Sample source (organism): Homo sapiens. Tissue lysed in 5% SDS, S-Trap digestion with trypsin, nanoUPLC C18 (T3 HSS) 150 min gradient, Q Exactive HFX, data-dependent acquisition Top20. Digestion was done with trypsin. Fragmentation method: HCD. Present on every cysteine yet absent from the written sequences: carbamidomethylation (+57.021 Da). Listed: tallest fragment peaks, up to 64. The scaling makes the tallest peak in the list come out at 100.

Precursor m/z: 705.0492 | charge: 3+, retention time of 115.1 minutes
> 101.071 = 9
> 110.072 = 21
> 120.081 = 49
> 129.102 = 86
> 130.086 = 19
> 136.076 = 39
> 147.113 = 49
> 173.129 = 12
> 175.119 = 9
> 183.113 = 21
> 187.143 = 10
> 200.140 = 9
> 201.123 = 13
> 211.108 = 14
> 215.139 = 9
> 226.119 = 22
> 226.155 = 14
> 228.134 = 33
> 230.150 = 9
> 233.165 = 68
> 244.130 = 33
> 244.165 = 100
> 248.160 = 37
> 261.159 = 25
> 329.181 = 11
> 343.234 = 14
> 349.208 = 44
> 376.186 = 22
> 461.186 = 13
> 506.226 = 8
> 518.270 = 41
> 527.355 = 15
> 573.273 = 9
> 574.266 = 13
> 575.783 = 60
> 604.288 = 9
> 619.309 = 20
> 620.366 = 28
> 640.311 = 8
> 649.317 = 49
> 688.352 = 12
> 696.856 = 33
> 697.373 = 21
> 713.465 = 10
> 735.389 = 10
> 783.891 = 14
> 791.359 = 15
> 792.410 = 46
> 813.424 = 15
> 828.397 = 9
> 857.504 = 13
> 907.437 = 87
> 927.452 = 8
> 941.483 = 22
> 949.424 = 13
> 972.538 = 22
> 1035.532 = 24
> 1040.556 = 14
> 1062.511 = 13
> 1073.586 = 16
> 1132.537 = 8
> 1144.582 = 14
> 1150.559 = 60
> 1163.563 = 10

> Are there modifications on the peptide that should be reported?
No, there is none to report.

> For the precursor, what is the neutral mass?
Multiplying (m/z − 1.00728) by 3 gives a neutral mass of 2112.126 Da.

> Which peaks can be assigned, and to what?
| m/z | ion |
|---|---|
| 147.113 | y1 +K |
| 244.165 | y2 +P |
| 343.234 | y3 +V |
| 527.355 | y5 +AL |
| 857.504 | y9 |
| 972.538 | y10 +D |
| 1073.586 | y11 +T |
| 228.134 | b2 +LN |
| 329.181 | b3 +T |
| 813.424 | b7 |
| 941.483 | b8 +Q |
| 1040.556 | b9 +V |
| 129.102 | y1-18 |
| 130.086 | y1-17 |
| 226.155 | y2-18 |
| 792.410 | y15-17^2+ |
| 211.108 | b2-17 |
| 200.140 | a2 |
| 101.071 | immonium Q |
| 110.072 | immonium H |
| 136.076 | immonium Y |

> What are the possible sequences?
  LNTLAHYQVTDGSSVALVPK 0.99

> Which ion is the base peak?
m/z 244.165 represents y2, namely the last 2 residues (PK), charge 1+.

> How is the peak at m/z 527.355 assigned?
At m/z 527.355: y5, corresponding to the last 5 residues (ALVPK), charge 1+.

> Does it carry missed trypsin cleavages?
Missed cleavages: none.

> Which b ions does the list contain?
b2, b3, b7, b8 and b9.